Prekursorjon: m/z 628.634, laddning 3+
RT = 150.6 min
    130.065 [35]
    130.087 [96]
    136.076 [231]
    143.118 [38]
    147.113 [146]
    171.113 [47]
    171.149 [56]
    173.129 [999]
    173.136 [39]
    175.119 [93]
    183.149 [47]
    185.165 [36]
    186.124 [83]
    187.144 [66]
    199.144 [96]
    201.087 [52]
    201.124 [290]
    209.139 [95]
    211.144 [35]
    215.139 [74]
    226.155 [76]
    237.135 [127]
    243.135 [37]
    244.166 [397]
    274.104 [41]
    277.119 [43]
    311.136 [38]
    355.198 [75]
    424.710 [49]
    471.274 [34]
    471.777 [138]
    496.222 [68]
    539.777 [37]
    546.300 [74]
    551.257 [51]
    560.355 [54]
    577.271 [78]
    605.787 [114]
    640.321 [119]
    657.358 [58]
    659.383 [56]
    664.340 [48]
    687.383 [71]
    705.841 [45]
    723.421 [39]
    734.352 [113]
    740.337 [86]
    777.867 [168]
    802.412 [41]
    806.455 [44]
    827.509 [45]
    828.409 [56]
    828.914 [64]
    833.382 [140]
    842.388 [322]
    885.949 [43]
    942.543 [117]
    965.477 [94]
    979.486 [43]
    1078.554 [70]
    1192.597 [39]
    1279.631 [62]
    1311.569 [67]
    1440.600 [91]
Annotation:
y1-17: 130.087
imm Y: 136.076
y1: 147.113
a2: 173.129
b2: 201.124
internal IE-28: 215.139
y2-18: 226.155
internal IE: 243.135
y2: 244.166
internal ESG: 274.104
y3-18: 355.198
y8(2+): 539.777
y10(2+): 640.321
y5: 687.383
y11(2+): 705.841
y12(2+): 734.352
y13(2+): 777.867
y6: 802.412
y14-18(2+): 833.382
y14(2+): 842.388
y7: 965.477
y8: 1078.554
y9: 1192.597
y10: 1279.631
Best match: SIESGMSNLYDKWEPK
Estimated confidence: very strong, 99%
Formula: C83H126N20O28S
Cleavages seen: 12 of 15
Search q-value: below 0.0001
Source protein: Structural maintenance of chromosomes protein 5 (SMC5, Q7YU66)
Neutral mass: 1882.880 Da

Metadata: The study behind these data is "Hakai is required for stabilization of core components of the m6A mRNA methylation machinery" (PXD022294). The specimen is from Drosophila melanogaster. S2R+ cells depleted by dsRNA over 6 days, MG132 for 6 h before RIPA lysis; SILAC heavy/light lysates mixed 1:1, in-gel trypsin digestion, C18 StageTips; LC-MS/MS on Q Exactive Plus, MaxQuant quantification. Conditions of this sample: strain: S2R+; material: cells; genotype: control knockdown (lacZ dsRNA). Enzyme: trypsin. The fragmentation method was HCD, and the measurements were made on Q Exactive Plus.